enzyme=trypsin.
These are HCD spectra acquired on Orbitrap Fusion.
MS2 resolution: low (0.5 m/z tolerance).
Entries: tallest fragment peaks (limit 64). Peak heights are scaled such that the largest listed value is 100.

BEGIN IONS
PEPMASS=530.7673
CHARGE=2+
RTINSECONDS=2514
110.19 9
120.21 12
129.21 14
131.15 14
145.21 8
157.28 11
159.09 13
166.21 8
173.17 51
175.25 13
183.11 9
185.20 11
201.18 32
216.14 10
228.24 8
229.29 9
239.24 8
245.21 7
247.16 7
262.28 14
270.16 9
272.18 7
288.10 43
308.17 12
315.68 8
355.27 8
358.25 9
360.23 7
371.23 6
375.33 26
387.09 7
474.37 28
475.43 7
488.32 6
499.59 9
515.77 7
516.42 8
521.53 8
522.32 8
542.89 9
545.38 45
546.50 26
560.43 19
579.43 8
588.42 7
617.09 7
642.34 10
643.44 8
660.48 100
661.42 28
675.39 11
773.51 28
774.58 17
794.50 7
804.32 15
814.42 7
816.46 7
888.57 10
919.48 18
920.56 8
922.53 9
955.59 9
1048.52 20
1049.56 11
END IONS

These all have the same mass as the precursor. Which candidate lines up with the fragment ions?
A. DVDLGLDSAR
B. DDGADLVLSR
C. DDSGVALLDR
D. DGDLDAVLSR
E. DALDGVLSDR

Candidate D.

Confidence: 0.99
Assigned peaks: 145.21 -> a2, 157.28 -> y1-H2O, 173.17 -> b2, 175.25 -> y1, 245.21 -> y2-NH3, 262.28 -> y2, 270.16 -> b3-H2O, 288.10 -> b3, 358.25 -> y3-NH3, 375.33 -> y3, 474.37 -> y4, 475.43 -> y4 isotope, 488.32 -> a5, 516.42 -> b5, 545.38 -> y5, 660.48 -> y6, 661.42 -> y6 isotope, 773.51 -> y7, 774.58 -> y7 isotope, 888.57 -> y8